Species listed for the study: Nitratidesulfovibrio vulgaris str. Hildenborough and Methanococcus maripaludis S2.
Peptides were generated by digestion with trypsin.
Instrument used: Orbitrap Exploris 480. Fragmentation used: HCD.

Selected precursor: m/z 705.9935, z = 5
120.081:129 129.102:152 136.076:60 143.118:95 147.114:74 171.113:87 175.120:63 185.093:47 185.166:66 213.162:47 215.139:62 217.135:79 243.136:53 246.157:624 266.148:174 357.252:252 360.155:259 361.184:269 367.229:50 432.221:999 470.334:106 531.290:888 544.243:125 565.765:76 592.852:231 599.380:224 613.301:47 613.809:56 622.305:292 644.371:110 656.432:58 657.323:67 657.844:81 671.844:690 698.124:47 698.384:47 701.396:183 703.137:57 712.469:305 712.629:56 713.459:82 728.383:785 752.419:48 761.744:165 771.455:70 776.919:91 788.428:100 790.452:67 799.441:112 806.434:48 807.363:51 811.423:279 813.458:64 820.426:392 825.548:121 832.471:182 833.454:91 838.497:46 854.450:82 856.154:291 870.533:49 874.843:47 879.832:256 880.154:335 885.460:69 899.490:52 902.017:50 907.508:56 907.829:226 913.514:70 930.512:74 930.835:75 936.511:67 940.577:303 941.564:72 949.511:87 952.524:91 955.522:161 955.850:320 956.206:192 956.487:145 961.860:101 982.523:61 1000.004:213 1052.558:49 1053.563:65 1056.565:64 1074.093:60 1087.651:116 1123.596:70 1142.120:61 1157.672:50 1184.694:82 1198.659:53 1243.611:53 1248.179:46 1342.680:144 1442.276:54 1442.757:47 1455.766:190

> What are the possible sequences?
#1 ITSKLIDVSSIEKIFQIDDHIVAATSGLVADAR [0.99]

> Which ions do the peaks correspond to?
432.22 y4; 531.29 y5; 246.16 y2; 856.15 b23^3; 361.18 y3; 879.83 b24^3; 1000.00 y19^2; 701.40 y7; 832.47 b22^3; 266.15 y5^2; 761.74 b20^3; 120.08 imm(F); 799.44 b21^3; 644.37 y6; 788.43 y8; 771.46 b7; 913.51 b25^3; 1056.57 y20^2; 175.12 y1; 215.14 b2; 1142.12 b20^2; 656.43 b6; 1198.66 b21^2; 1157.67 b11; 902.02 b16^2; 870.53 b8; 1248.18 b22^2
Probable second peptide in the scan: ALTSHDDRFSLVLPSPFDLIELPLK, 4+, precursor 706.64. Ions: 147.11 y1; 357.25 y3; 470.33 y4; 599.38 y5; 825.55 y7; 940.58 y8; 1184.69 y10; 1243.61 b11; 1342.68 b12; 1455.77 b13